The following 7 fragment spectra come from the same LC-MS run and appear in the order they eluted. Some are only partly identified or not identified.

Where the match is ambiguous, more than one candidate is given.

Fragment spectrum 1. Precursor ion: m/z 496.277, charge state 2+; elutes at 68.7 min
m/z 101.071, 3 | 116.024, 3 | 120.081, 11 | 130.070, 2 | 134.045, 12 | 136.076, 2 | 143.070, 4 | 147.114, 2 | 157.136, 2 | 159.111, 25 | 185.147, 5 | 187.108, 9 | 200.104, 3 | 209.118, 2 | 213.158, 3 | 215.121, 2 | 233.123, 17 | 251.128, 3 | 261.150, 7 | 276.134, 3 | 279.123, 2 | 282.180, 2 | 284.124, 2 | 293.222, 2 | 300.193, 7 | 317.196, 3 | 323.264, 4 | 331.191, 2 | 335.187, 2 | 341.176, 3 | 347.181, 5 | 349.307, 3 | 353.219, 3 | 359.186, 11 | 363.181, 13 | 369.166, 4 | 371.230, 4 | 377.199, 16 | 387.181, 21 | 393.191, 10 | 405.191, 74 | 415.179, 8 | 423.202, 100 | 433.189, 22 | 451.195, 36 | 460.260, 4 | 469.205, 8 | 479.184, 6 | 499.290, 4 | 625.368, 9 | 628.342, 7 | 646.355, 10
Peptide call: SVLAQFLVD [0.85]; else anything else [0.15]
PTMs: none
Calculated mass: 990.5386 Da
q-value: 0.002
Fragment ions:
m/z 101.071, 3 [imm(Q)] | 116.024, 3 [?] | 120.081, 11 [imm(F)] | 130.070, 2 [?] | 134.045, 12 [y1] | 136.076, 2 [?] | 143.070, 4 [?] | 147.114, 2 [?] | 157.136, 2 [?] | 159.111, 25 [a2] | 185.147, 5 [?] | 187.108, 9 [b2] | 200.104, 3 [?] | 209.118, 2 [?] | 213.158, 3 [?] | 215.121, 2 [?] | 233.123, 17 [?] | 251.128, 3 [?] | 261.150, 7 [?] | 276.134, 3 [?] | 279.123, 2 [?] | 282.180, 2 [b3-H2O] | 284.124, 2 [?] | 293.222, 2 [?] | 300.193, 7 [b3] | 317.196, 3 [?] | 323.264, 4 [?] | 331.191, 2 [?] | 335.187, 2 [?] | 341.176, 3 [?] | 347.181, 5 [?] | 349.307, 3 [?] | 353.219, 3 [b4-H2O] | 359.186, 11 [?] | 363.181, 13 [?] | 369.166, 4 [?] | 371.230, 4 [b4] | 377.199, 16 [?] | 387.181, 21 [?] | 393.191, 10 [?] | 405.191, 74 [?] | 415.179, 8 [?] | 423.202, 100 [?] | 433.189, 22 [?] | 451.195, 36 [?] | 460.260, 4 [?] | 469.205, 8 [?] | 479.184, 6 [?] | 499.290, 4 [b5] | 625.368, 9 [?] | 628.342, 7 [b6-H2O] | 646.355, 10 [b6]

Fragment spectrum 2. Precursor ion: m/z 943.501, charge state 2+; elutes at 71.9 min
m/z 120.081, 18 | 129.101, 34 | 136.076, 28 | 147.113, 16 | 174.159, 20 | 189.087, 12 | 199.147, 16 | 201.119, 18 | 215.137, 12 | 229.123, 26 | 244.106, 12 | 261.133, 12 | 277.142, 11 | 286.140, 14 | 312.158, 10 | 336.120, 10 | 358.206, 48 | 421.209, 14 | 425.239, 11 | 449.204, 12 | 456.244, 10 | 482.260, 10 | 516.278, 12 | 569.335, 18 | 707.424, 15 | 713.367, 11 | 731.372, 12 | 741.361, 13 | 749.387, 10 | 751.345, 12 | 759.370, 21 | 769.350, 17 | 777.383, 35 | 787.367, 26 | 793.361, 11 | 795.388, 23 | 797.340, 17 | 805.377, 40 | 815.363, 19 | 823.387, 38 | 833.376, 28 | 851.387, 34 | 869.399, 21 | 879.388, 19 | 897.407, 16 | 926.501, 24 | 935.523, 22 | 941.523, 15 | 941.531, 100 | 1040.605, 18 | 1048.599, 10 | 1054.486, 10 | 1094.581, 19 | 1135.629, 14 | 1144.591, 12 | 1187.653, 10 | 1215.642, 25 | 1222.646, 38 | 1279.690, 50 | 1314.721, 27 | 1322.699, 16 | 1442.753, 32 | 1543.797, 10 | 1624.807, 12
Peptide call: IDITYGSSLDIFGGSLVK picked at isotope +1 [0.90]
PTMs: none
Calculated mass: 1883.9880 Da
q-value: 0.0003
Fragment ions:
m/z 120.081, 18 [imm(F)] | 129.101, 34 [y1-H2O] | 136.076, 28 [imm(Y)] | 147.113, 16 [y1] | 174.159, 20 [?] | 189.087, 12 [?] | 199.147, 16 [?] | 201.119, 18 [a2] | 215.137, 12 [?] | 229.123, 26 [?] | 244.106, 12 [?] | 261.133, 12 [?] | 277.142, 11 [?] | 286.140, 14 [?] | 312.158, 10 [?] | 336.120, 10 [?] | 358.206, 48 [?] | 421.209, 14 [?] | 425.239, 11 [b4-H2O] | 449.204, 12 [?] | 456.244, 10 [?] | 482.260, 10 [?] | 516.278, 12 [?] | 569.335, 18 [?] | 707.424, 15 [?] | 713.367, 11 [y14-NH3(2+)] | 731.372, 12 [?] | 741.361, 13 [?] | 749.387, 10 [?] | 751.345, 12 [?] | 759.370, 21 [?] | 769.350, 17 [?] | 777.383, 35 [?] | 787.367, 26 [?] | 793.361, 11 [?] | 795.388, 23 [?] | 797.340, 17 [?] | 805.377, 40 [?] | 815.363, 19 [?] | 823.387, 38 [?] | 833.376, 28 [?] | 851.387, 34 [?] | 869.399, 21 [?] | 879.388, 19 [?] | 897.407, 16 [?] | 926.501, 24 [?] | 935.523, 22 [y9] | 941.523, 15 [?] | 941.531, 100 [?] | 1040.605, 18 [?] | 1048.599, 10 [y10] | 1054.486, 10 [?] | 1094.581, 19 [?] | 1135.629, 14 [y11] | 1144.591, 12 [?] | 1187.653, 10 [?] | 1215.642, 25 [?] | 1222.646, 38 [y12] | 1279.690, 50 [y13] | 1314.721, 27 [?] | 1322.699, 16 [?] | 1442.753, 32 [y14] | 1543.797, 10 [y15] | 1624.807, 12 [?]

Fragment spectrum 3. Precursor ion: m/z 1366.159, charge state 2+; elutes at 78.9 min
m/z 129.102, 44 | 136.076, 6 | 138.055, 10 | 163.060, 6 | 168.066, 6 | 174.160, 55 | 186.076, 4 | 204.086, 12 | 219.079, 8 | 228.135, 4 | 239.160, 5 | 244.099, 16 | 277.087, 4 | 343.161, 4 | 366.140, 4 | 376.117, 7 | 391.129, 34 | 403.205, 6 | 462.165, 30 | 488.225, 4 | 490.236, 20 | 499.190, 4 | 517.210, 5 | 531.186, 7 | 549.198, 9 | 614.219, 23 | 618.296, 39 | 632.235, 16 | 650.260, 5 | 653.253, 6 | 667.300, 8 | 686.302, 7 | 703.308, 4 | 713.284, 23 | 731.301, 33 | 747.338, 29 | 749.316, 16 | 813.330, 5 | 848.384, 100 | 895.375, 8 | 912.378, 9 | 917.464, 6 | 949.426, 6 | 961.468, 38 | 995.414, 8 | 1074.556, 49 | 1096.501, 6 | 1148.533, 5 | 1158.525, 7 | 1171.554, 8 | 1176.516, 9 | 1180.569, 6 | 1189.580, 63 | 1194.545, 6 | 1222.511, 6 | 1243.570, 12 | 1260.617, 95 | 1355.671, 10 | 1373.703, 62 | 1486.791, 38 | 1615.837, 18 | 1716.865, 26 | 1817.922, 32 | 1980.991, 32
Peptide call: NEM(+15.99)ASTVYTTELLADLITEQSNNR picked at isotope +2 [0.99]
PTMs: oxidation on M3
Calculated mass: 2728.2862 Da
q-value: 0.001
Fragment ions:
m/z 129.102, 44 [?] | 136.076, 6 [imm(Y)] | 138.055, 10 [?] | 163.060, 6 [?] | 168.066, 6 [?] | 174.160, 55 [?] | 186.076, 4 [?] | 204.086, 12 [?] | 219.079, 8 [int. M(+15.99)A] | 228.135, 4 [?] | 239.160, 5 [?] | 244.099, 16 [?] | 277.087, 4 [int. EM(+15.99)] | 343.161, 4 [?] | 366.140, 4 [?] | 376.117, 7 [?] | 391.129, 34 [b3] | 403.205, 6 [y3] | 462.165, 30 [b4] | 488.225, 4 [?] | 490.236, 20 [y4] | 499.190, 4 [?] | 517.210, 5 [?] | 531.186, 7 [b5-H2O] | 549.198, 9 [b5] | 614.219, 23 [?] | 618.296, 39 [y5] | 632.235, 16 [b6-H2O] | 650.260, 5 [?] | 653.253, 6 [?] | 667.300, 8 [?] | 686.302, 7 [?] | 703.308, 4 [?] | 713.284, 23 [?] | 731.301, 33 [b7-H2O] | 747.338, 29 [y6] | 749.316, 16 [b7] | 813.330, 5 [?] | 848.384, 100 [y7] | 895.375, 8 [?] | 912.378, 9 [b8] | 917.464, 6 [?] | 949.426, 6 [b9-CH4SO] | 961.468, 38 [y8] | 995.414, 8 [b9-H2O] | 1074.556, 49 [y9] | 1096.501, 6 [?] | 1148.533, 5 [?] | 1158.525, 7 [?] | 1171.554, 8 [?] | 1176.516, 9 [?] | 1180.569, 6 [?] | 1189.580, 63 [y10] | 1194.545, 6 [?] | 1222.511, 6 [?] | 1243.570, 12 [?] | 1260.617, 95 [y11] | 1355.671, 10 [?] | 1373.703, 62 [y12] | 1486.791, 38 [y13] | 1615.837, 18 [y14] | 1716.865, 26 [y15] | 1817.922, 32 [y16] | 1980.991, 32 [y17]

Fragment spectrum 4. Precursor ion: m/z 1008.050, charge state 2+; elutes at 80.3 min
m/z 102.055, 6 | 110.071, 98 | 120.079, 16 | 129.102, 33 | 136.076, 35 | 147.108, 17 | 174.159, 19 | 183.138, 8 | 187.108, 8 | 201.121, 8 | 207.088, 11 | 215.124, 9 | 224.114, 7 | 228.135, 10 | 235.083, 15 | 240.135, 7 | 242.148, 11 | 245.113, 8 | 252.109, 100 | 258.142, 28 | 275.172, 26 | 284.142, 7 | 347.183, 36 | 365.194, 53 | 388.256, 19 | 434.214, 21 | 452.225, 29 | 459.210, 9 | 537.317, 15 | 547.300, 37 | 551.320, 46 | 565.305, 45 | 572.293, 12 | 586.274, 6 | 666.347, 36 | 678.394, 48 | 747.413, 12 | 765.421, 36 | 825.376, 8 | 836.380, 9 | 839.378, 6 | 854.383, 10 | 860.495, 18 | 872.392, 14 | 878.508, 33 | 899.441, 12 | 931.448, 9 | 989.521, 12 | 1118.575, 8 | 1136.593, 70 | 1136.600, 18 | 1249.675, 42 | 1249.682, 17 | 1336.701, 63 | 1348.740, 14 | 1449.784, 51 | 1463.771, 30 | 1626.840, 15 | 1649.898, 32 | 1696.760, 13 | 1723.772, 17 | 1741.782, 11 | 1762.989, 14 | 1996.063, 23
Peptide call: HNISIISIEELVDYIQK picked at isotope +1 [0.99]
PTMs: none
Calculated mass: 2013.0783 Da
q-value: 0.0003
Fragment ions:
m/z 102.055, 6 [imm(E)] | 110.071, 98 [imm(H)] | 120.079, 16 [?] | 129.102, 33 [y1-H2O] | 136.076, 35 [imm(Y)] | 147.108, 17 [?] | 174.159, 19 [?] | 183.138, 8 [?] | 187.108, 8 [?] | 201.121, 8 [?] | 207.088, 11 [?] | 215.124, 9 [?] | 224.114, 7 [a2] | 228.135, 10 [int. NI] | 235.083, 15 [b2-NH3] | 240.135, 7 [?] | 242.148, 11 [int. IQ] | 245.113, 8 [?] | 252.109, 100 [b2] | 258.142, 28 [y2-NH3] | 275.172, 26 [y2] | 284.142, 7 [?] | 347.183, 36 [b3-H2O] | 365.194, 53 [b3] | 388.256, 19 [y3] | 434.214, 21 [b4-H2O] | 452.225, 29 [b4] | 459.210, 9 [int. SIEE] | 537.317, 15 [a5] | 547.300, 37 [b5-H2O] | 551.320, 46 [y4] | 565.305, 45 [b5] | 572.293, 12 [?] | 586.274, 6 [?] | 666.347, 36 [y5] | 678.394, 48 [b6] | 747.413, 12 [b7-H2O] | 765.421, 36 [b7] | 825.376, 8 [?] | 836.380, 9 [?] | 839.378, 6 [?] | 854.383, 10 [?] | 860.495, 18 [b8-H2O] | 872.392, 14 [?] | 878.508, 33 [b8] | 899.441, 12 [?] | 931.448, 9 [?] | 989.521, 12 [?] | 1118.575, 8 [b10-H2O] | 1136.593, 70 [b10] | 1136.600, 18 [?] | 1249.675, 42 [y10] | 1249.682, 17 [b11] | 1336.701, 63 [y11] | 1348.740, 14 [b12] | 1449.784, 51 [y12] | 1463.771, 30 [b13] | 1626.840, 15 [b14] | 1649.898, 32 [y14] | 1696.760, 13 [?] | 1723.772, 17 [?] | 1741.782, 11 [?] | 1762.989, 14 [y15] | 1996.063, 23 [?]

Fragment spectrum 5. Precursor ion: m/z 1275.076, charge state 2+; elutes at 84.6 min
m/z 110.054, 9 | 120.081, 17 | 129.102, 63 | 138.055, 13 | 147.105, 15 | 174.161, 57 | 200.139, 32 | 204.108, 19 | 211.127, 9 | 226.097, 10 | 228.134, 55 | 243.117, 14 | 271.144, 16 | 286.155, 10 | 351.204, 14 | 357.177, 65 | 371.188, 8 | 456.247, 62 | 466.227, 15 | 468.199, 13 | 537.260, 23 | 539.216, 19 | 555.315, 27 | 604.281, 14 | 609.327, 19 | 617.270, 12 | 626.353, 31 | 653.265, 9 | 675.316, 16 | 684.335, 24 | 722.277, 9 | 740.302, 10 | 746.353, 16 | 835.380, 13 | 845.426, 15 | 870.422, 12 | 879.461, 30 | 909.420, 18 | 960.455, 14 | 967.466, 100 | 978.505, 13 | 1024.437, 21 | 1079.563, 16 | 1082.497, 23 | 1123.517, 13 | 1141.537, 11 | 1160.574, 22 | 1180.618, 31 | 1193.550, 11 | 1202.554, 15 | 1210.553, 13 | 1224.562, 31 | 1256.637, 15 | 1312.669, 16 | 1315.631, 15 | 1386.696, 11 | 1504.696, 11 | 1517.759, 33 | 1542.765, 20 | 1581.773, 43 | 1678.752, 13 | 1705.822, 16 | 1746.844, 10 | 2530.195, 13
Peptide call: QNQNANSLSSFFQDPWFADFGK picked at isotope +1 [0.30]; else QNQNAN(+0.98)SLSSFFQDPWFADFGK [0.25]; else QNQN(+0.98)ANSLSSFFQDPWFADFGK [0.15]; else QN(+0.98)QNANSLSSFFQDPWFADFGK [0.15]; else anything else [0.15]
The extra dalton could be deamidation or an isotope peak.
Fragment ions (first sequence):
m/z 110.054, 9 [?] | 120.081, 17 [imm(F)] | 129.102, 63 [y1-H2O] | 138.055, 13 [?] | 147.105, 15 [?] | 174.161, 57 [?] | 200.139, 32 [?] | 204.108, 19 [?] | 211.127, 9 [?] | 226.097, 10 [?] | 228.134, 55 [?] | 243.117, 14 [?] | 271.144, 16 [?] | 286.155, 10 [?] | 351.204, 14 [y3] | 357.177, 65 [?] | 371.188, 8 [?] | 456.247, 62 [?] | 466.227, 15 [y4] | 468.199, 13 [?] | 537.260, 23 [y5] | 539.216, 19 [b5-NH3] | 555.315, 27 [?] | 604.281, 14 [?] | 609.327, 19 [?] | 617.270, 12 [int. PWFAD] | 626.353, 31 [?] | 653.265, 9 [b6-NH3] | 675.316, 16 [?] | 684.335, 24 [y6] | 722.277, 9 [?] | 740.302, 10 [b7-NH3] | 746.353, 16 [?] | 835.380, 13 [?] | 845.426, 15 [?] | 870.422, 12 [?] | 879.461, 30 [?] | 909.420, 18 [?] | 960.455, 14 [?] | 967.466, 100 [y8] | 978.505, 13 [?] | 1024.437, 21 [?] | 1079.563, 16 [?] | 1082.497, 23 [y9] | 1123.517, 13 [?] | 1141.537, 11 [?] | 1160.574, 22 [?] | 1180.618, 31 [?] | 1193.550, 11 [?] | 1202.554, 15 [?] | 1210.553, 13 [y10] | 1224.562, 31 [?] | 1256.637, 15 [?] | 1312.669, 16 [?] | 1315.631, 15 [?] | 1386.696, 11 [?] | 1504.696, 11 [y12] | 1517.759, 33 [?] | 1542.765, 20 [?] | 1581.773, 43 [?] | 1678.752, 13 [b15] | 1705.822, 16 [?] | 1746.844, 10 [?] | 2530.195, 13 [?]

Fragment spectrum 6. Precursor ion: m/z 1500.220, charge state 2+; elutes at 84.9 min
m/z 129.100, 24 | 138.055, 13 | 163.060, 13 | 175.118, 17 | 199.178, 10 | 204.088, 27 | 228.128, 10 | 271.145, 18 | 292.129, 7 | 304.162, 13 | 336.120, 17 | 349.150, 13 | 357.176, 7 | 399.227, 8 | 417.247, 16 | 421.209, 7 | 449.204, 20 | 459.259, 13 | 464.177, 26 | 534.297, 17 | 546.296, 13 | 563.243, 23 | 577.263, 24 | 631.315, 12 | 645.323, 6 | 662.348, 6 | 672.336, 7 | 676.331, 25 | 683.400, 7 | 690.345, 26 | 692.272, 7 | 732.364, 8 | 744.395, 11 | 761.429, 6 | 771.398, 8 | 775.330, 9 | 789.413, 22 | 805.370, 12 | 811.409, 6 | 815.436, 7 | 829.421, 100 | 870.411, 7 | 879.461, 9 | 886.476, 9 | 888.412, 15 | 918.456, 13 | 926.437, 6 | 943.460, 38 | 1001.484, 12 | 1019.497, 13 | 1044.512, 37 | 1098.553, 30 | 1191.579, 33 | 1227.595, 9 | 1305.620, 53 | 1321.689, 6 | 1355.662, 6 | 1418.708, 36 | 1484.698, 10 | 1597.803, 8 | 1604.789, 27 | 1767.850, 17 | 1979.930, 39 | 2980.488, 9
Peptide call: IIDGYQVETPDYWLNFTNPWEIER picked at isotope +1 [0.99]
PTMs: none
Calculated mass: 2997.4185 Da
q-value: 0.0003
Fragment ions:
m/z 129.100, 24 [?] | 138.055, 13 [?] | 163.060, 13 [?] | 175.118, 17 [y1] | 199.178, 10 [a2] | 204.088, 27 [?] | 228.128, 10 [?] | 271.145, 18 [?] | 292.129, 7 [int. YQ] | 304.162, 13 [y2] | 336.120, 17 [int. DGY] | 349.150, 13 [int. GYQ] | 357.176, 7 [int. QVE] | 399.227, 8 [b4] | 417.247, 16 [y3] | 421.209, 7 [?] | 449.204, 20 [int. IDGY] | 459.259, 13 [?] | 464.177, 26 [int. DGYQ] | 534.297, 17 [?] | 546.296, 13 [y4] | 563.243, 23 [?] | 577.263, 24 [?] | 631.315, 12 [?] | 645.323, 6 [?] | 662.348, 6 [a6] | 672.336, 7 [b6-H2O] | 676.331, 25 [?] | 683.400, 7 [?] | 690.345, 26 [b6] | 692.272, 7 [?] | 732.364, 8 [y5] | 744.395, 11 [?] | 761.429, 6 [?] | 771.398, 8 [b7-H2O] | 775.330, 9 [?] | 789.413, 22 [b7] | 805.370, 12 [?] | 811.409, 6 [y6-H2O] | 815.436, 7 [?] | 829.421, 100 [y6] | 870.411, 7 [?] | 879.461, 9 [?] | 886.476, 9 [?] | 888.412, 15 [?] | 918.456, 13 [b8] | 926.437, 6 [y7-NH3] | 943.460, 38 [y7] | 1001.484, 12 [b9-H2O] | 1019.497, 13 [b9] | 1044.512, 37 [y8] | 1098.553, 30 [b10-H2O] | 1191.579, 33 [y9] | 1227.595, 9 [?] | 1305.620, 53 [y10] | 1321.689, 6 [?] | 1355.662, 6 [?] | 1418.708, 36 [y11] | 1484.698, 10 [?] | 1597.803, 8 [?] | 1604.789, 27 [y12] | 1767.850, 17 [y13] | 1979.930, 39 [y15] | 2980.488, 9 [?]

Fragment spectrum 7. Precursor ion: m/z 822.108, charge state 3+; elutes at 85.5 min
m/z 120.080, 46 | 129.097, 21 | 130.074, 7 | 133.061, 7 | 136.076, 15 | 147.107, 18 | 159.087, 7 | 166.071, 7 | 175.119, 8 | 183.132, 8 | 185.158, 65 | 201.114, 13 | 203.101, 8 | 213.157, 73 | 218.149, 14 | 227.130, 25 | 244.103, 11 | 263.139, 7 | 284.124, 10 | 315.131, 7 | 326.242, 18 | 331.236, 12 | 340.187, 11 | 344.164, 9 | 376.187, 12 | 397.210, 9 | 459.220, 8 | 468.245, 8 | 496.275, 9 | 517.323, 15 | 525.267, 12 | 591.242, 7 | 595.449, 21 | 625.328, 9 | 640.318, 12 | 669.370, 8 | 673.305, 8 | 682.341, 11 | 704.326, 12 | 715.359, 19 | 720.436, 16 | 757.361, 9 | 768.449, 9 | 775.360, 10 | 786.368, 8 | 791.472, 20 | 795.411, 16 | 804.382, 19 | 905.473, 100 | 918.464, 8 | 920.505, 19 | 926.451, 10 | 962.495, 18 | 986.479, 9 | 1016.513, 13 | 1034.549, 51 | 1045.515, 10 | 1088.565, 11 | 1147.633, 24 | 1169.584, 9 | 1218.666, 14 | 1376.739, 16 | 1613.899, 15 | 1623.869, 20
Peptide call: VLIIDDVM(+15.99)TAGTAINEAFEIIAK picked at isotope +1 [0.99]
PTMs: oxidation on M8
Calculated mass: 2462.2978 Da
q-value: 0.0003
Fragment ions:
m/z 120.080, 46 [imm(F)] | 129.097, 21 [?] | 130.074, 7 [?] | 133.061, 7 [?] | 136.076, 15 [?] | 147.107, 18 [?] | 159.087, 7 [?] | 166.071, 7 [?] | 175.119, 8 [?] | 183.132, 8 [?] | 185.158, 65 [?] | 201.114, 13 [?] | 203.101, 8 [?] | 213.157, 73 [b2] | 218.149, 14 [y2] | 227.130, 25 [?] | 244.103, 11 [?] | 263.139, 7 [?] | 284.124, 10 [?] | 315.131, 7 [int. NEA] | 326.242, 18 [b3] | 331.236, 12 [y3] | 340.187, 11 [?] | 344.164, 9 [?] | 376.187, 12 [?] | 397.210, 9 [?] | 459.220, 8 [?] | 468.245, 8 [?] | 496.275, 9 [?] | 517.323, 15 [?] | 525.267, 12 [?] | 591.242, 7 [?] | 595.449, 21 [?] | 625.328, 9 [?] | 640.318, 12 [?] | 669.370, 8 [b6] | 673.305, 8 [?] | 682.341, 11 [?] | 704.326, 12 [?] | 715.359, 19 [?] | 720.436, 16 [y6] | 757.361, 9 [?] | 768.449, 9 [b7] | 775.360, 10 [?] | 786.368, 8 [?] | 791.472, 20 [y7] | 795.411, 16 [?] | 804.382, 19 [?] | 905.473, 100 [?] | 918.464, 8 [?] | 920.505, 19 [y8] | 926.451, 10 [?] | 962.495, 18 [?] | 986.479, 9 [?] | 1016.513, 13 [?] | 1034.549, 51 [y9] | 1045.515, 10 [?] | 1088.565, 11 [?] | 1147.633, 24 [y10] | 1169.584, 9 [?] | 1218.666, 14 [y11] | 1376.739, 16 [y13] | 1613.899, 15 [?] | 1623.869, 20 [?]

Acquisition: Digested with trypsin.